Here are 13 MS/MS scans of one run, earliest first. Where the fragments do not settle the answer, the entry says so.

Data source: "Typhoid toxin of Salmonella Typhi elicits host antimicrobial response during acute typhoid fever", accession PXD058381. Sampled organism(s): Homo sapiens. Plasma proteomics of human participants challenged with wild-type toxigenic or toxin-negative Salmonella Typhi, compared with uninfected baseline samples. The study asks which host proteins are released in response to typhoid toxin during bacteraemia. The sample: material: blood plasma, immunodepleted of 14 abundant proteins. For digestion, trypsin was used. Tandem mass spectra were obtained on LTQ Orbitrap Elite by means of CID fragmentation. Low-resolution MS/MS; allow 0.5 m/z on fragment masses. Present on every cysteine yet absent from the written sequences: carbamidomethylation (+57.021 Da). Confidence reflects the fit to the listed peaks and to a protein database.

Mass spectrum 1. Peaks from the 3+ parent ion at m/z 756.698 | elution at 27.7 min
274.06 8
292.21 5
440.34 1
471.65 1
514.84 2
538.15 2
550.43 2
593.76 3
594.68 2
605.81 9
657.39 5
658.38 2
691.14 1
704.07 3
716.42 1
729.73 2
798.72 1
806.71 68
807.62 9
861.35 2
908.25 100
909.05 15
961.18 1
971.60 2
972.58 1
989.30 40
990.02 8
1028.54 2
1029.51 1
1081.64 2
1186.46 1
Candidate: not identified

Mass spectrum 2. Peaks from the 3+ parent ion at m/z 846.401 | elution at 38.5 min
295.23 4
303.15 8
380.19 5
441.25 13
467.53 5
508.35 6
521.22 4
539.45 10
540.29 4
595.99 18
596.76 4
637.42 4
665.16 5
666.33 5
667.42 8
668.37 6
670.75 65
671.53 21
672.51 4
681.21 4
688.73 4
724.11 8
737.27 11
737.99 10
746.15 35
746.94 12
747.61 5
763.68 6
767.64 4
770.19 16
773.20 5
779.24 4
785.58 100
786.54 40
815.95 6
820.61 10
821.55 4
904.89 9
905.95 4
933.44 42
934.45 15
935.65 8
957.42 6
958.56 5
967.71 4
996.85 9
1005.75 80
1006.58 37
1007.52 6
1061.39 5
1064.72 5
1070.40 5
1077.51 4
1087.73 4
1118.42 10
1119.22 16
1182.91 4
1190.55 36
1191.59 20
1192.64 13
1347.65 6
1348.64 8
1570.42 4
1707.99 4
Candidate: not identified

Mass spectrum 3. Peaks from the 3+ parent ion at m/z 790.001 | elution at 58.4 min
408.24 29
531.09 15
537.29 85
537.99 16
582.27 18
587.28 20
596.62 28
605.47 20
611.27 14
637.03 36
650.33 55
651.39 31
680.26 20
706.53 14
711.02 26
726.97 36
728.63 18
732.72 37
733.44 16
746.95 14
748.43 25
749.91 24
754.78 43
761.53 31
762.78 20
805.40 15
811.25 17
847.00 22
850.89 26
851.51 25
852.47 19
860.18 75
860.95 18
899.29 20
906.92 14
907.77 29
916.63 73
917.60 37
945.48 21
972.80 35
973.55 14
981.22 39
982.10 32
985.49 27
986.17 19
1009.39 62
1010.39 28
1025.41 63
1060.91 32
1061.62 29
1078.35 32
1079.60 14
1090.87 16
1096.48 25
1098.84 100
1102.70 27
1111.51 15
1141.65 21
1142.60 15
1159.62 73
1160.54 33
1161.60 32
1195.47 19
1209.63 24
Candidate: ATFGCHDGYSLD[Dehydrated]GPEEIECTK
How sure: uncertain
Competing matches: ATFGCHDGYSLDGPEE[Dehydrated]IECTK - outside chance; ATFGCHDGYSLDGPE[Dehydrated]EIECTK - outside chance
The peaks do not settle the modification site.
Ion assignments, taking the likeliest candidate: {"408.24": "y3", "537.29": "y4 or b5", "605.47": "b11 2+", "637.03": "y11 2+", "650.33": "y5", "651.39": "y5 isotope", "680.26": "y12 2+", "732.72": "y19 3+", "850.89": "b16-H2O 2+", "860.18": "b16 2+", "916.63": "y16 2+ or b17 2+", "981.22": "b18 2+", "1009.39": "b9", "1010.39": "b9 isotope", "1025.41": "y18 2+", "1060.91": "b19 2+", "1096.48": "b10", "1098.84": "y19 2+", "1102.70": "b20-H2O 2+", "1111.51": "b20 2+", "1159.62": "y10", "1160.54": "y10 isotope", "1209.63": "b11"}

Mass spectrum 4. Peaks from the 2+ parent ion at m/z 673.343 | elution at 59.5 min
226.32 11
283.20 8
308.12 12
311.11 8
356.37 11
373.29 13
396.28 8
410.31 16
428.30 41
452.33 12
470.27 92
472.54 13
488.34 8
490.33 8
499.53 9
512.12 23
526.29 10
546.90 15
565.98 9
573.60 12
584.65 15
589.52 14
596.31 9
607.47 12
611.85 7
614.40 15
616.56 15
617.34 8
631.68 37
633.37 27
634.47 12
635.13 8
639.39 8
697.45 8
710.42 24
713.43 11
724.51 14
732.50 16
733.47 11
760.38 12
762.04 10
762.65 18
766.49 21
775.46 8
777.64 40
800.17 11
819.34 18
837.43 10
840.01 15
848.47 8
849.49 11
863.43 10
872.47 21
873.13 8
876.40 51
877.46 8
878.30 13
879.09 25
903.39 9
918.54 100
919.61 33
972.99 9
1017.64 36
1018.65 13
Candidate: [Formyl]-GDKVWVYPPEK
How sure: favoured
Ion assignments: {"311.11": "b3-H2O", "373.29": "y3", "410.31": "b4-H2O", "428.30": "b4", "452.33": "y4-H2O", "470.27": "y4", "573.60": "y9 2+", "596.31": "b5-H2O", "614.40": "b5", "633.37": "y5", "634.47": "y5 isotope", "713.43": "b6", "732.50": "y6", "848.47": "a7", "876.40": "b7", "877.46": "b7 isotope", "918.54": "y7", "919.61": "y7 isotope", "1017.64": "y8", "1018.65": "y8 isotope"}

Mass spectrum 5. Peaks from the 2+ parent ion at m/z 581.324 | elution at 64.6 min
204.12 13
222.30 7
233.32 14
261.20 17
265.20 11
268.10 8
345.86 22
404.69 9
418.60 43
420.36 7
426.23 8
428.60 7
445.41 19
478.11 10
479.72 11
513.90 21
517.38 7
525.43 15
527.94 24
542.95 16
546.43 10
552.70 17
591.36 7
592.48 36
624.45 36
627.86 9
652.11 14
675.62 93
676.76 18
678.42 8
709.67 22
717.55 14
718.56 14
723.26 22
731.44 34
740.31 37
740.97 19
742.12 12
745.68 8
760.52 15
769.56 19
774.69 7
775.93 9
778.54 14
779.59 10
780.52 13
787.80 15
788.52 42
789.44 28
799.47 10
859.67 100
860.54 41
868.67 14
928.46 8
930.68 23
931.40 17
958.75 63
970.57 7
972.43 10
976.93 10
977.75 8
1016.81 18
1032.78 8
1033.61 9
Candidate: [Formyl]-RPYFPVAVGK
How sure: favoured
Ion assignments: {"265.20": "b2-NH3", "445.41": "b3", "592.48": "b4", "717.55": "y7", "788.52": "b6", "789.44": "b6 isotope", "859.67": "b7", "860.54": "b7 isotope", "930.68": "a8", "958.75": "b8"}

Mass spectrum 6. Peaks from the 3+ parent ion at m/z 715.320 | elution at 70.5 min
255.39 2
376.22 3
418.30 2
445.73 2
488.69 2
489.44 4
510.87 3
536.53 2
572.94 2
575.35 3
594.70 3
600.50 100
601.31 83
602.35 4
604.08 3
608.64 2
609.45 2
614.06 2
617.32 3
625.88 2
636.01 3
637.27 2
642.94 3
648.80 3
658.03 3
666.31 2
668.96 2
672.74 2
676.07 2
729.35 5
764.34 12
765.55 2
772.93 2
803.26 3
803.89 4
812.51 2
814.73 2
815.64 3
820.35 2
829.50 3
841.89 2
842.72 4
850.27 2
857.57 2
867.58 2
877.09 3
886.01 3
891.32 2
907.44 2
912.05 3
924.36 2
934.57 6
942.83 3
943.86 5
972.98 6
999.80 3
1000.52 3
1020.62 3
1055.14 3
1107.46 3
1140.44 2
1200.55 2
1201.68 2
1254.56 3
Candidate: unassigned

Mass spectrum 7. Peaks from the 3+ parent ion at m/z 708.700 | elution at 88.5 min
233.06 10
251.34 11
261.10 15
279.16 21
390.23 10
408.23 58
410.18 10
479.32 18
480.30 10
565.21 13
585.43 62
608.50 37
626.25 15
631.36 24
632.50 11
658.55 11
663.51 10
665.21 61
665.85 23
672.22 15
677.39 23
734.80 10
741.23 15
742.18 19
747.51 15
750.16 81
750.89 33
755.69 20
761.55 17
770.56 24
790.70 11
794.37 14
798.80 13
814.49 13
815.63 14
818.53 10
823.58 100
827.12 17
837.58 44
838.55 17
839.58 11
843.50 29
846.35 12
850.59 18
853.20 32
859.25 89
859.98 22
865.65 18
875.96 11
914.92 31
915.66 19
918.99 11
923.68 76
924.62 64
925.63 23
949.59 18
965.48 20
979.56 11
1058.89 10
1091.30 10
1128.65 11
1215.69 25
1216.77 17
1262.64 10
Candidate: [Formyl]-LHEAFSPVSYQHDLALLR
How sure: probable
Ion assignments: {"261.10": "b2-H2O", "279.16": "b2", "390.23": "b3-H2O", "408.23": "b3", "479.32": "b4", "585.43": "y5", "608.50": "y10 2+", "626.25": "b5", "750.16": "y13 2+", "761.55": "b13-H2O 2+", "770.56": "b13 2+", "823.58": "y14 2+", "827.12": "b14 2+", "837.58": "y7", "838.55": "y7 isotope", "859.25": "y15 2+", "918.99": "b16 2+", "923.68": "y16 2+", "965.48": "y8", "1128.65": "y9", "1215.69": "y10", "1216.77": "y10 isotope"}

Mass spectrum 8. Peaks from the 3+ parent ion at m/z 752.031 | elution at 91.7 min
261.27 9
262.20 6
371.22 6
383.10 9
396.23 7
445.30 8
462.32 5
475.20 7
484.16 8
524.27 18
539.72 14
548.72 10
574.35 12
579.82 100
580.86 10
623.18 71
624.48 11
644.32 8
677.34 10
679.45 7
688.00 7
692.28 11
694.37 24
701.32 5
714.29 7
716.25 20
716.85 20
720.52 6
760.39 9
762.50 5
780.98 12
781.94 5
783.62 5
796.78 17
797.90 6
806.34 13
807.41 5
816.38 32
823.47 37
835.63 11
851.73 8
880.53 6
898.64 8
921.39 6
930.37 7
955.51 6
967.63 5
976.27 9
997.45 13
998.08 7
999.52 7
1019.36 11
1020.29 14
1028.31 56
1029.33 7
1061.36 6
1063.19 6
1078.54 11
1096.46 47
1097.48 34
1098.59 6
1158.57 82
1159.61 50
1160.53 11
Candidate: no confident match

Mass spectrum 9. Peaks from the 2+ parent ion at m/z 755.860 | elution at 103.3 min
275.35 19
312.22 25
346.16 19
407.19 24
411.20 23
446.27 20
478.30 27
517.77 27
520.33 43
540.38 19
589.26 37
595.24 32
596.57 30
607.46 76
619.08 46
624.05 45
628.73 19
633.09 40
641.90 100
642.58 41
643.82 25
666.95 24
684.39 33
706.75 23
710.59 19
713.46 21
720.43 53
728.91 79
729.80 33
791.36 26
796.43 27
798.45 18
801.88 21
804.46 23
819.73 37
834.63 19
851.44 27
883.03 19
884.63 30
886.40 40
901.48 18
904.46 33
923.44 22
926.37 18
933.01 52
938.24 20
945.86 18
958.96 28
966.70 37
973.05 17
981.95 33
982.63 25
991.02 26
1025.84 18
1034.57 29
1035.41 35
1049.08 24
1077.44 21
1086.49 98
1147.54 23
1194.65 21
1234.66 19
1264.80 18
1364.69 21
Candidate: [Formyl]-VTTSQDMLSIMEK
How sure: probable
Competing matches: VT[Formyl]TSQDMLSIMEK - outside chance
The peaks do not settle the modification site.
Ion assignments, taking the likeliest candidate: {"312.22": "b3-H2O", "407.19": "y3", "520.33": "y4", "607.46": "y5", "641.90": "y11 2+", "720.43": "y6", "791.36": "b7", "851.44": "y7", "886.40": "b8-H2O", "904.46": "b8", "966.70": "y8", "1364.69": "b12"}

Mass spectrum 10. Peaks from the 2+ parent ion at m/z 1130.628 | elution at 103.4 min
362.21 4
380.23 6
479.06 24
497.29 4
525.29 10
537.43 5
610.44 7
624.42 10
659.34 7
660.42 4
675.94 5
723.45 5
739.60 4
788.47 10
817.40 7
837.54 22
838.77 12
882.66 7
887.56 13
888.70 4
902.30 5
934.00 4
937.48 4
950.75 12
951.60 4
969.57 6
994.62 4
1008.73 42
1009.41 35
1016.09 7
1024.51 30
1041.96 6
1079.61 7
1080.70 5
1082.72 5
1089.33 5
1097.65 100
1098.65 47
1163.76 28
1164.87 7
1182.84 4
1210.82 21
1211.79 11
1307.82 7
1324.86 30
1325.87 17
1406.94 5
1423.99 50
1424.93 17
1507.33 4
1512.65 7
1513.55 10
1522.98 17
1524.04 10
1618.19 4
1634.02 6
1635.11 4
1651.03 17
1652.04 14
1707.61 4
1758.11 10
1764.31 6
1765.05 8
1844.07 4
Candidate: [Formyl]-GQPSVLQVVNLPIVERPVCK
How sure: probable
Ion assignments: {"380.23": "b4-H2O", "497.29": "b5", "610.44": "b6", "659.34": "y5", "660.42": "y5 isotope", "788.47": "y6", "837.54": "b8", "882.66": "y15 2+", "887.56": "y7", "888.70": "y7 isotope", "1024.51": "y18 2+", "1097.65": "y9", "1098.65": "y9 isotope", "1163.76": "b11", "1164.87": "b11 isotope", "1210.82": "y10", "1211.79": "y10 isotope", "1307.82": "y11-NH3", "1324.86": "y11", "1325.87": "y11 isotope", "1406.94": "y12-NH3", "1423.99": "y12", "1424.93": "y12 isotope", "1522.98": "y13", "1524.04": "y13 isotope", "1634.02": "y14-NH3", "1635.11": "y14-NH3 isotope", "1651.03": "y14", "1652.04": "y14 isotope", "1758.11": "b16"}

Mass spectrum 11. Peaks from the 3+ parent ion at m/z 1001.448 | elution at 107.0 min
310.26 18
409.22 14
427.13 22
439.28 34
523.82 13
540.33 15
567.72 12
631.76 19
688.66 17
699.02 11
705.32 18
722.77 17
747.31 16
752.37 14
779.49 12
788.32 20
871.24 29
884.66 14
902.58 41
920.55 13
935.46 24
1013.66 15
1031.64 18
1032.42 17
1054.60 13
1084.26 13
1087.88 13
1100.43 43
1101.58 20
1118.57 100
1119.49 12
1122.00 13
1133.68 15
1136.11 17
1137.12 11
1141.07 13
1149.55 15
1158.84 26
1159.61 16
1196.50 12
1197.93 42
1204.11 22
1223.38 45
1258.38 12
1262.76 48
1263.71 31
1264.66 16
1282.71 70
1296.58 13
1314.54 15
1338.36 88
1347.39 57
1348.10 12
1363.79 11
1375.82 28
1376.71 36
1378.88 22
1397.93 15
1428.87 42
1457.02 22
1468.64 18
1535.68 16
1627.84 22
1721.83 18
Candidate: [Formyl]-ELSSFIDKGQELCADYSENTFTEYK
How sure: uncertain
Competing matches: ELS[Formyl]SFIDKGQELCADYSENTFTEYK - outside chance; ELSS[Formyl]FIDKGQELCADYSENTFTEYK - outside chance
The peaks do not settle the modification site.
Ion assignments, taking the likeliest candidate: {"310.26": "y2", "439.28": "y3", "540.33": "y4", "567.72": "b10 2+", "688.66": "b12 2+", "699.02": "y11 2+", "871.24": "y14 2+", "902.58": "y7", "935.46": "y15 2+", "1013.66": "y8-H2O", "1031.64": "y8", "1118.57": "y9", "1119.49": "y9 isotope", "1133.68": "b10", "1149.55": "y19 2+ or b20-H2O 2+", "1158.84": "b20 2+", "1223.38": "b21-H2O 2+", "1262.76": "b11", "1263.71": "b11 isotope", "1282.71": "b22 2+", "1338.36": "b23-H2O 2+", "1347.39": "b23 2+", "1375.82": "b12", "1428.87": "b24 2+", "1627.84": "y13", "1721.83": "b15"}

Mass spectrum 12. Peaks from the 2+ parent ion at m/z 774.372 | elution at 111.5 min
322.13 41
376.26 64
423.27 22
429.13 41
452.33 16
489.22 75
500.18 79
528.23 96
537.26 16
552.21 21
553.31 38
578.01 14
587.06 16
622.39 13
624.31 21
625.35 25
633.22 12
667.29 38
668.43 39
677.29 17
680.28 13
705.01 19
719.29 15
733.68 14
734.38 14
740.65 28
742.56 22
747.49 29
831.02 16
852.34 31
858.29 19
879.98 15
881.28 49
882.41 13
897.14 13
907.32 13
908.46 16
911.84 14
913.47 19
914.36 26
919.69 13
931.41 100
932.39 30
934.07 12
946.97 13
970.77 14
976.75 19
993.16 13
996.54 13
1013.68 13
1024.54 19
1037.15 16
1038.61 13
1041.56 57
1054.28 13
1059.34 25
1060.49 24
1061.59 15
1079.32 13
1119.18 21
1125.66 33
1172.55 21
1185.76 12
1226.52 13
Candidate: [Formyl]-ALYLQYTDETFR
How sure: probable
Ion assignments: {"322.13": "y2", "376.26": "b3", "423.27": "y3", "489.22": "b4", "552.21": "y4", "667.29": "y5", "668.43": "y10 2+", "881.28": "b7", "882.41": "b7 isotope", "914.36": "y7-NH3", "931.41": "y7", "932.39": "y7 isotope", "996.54": "b8", "1059.34": "y8", "1172.55": "y9", "1226.52": "b10"}

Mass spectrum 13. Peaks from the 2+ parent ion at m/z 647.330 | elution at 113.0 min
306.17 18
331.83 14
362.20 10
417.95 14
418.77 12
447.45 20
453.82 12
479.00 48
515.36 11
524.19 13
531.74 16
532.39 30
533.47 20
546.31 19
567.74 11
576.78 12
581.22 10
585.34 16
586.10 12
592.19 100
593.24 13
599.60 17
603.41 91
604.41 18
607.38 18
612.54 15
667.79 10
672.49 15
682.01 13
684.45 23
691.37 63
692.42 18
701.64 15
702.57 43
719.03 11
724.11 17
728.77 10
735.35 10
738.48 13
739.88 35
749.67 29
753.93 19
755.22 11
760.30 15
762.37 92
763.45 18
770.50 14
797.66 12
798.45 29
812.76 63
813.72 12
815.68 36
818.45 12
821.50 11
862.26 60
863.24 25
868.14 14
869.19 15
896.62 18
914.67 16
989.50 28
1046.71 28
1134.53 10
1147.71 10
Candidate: [Formyl]-GDMFLVANLGTK
How sure: probable
Ion assignments: {"479.00": "b4", "515.36": "y5-NH3", "532.39": "y5", "585.34": "y6-H2O", "592.19": "b5", "593.24": "b5 isotope", "603.41": "y6", "604.41": "y6 isotope", "684.45": "y7-H2O", "691.37": "b6", "692.42": "b6 isotope", "702.57": "y7", "762.37": "b7", "763.45": "b7 isotope", "815.68": "y8", "989.50": "b9", "1046.71": "b10", "1147.71": "b11"}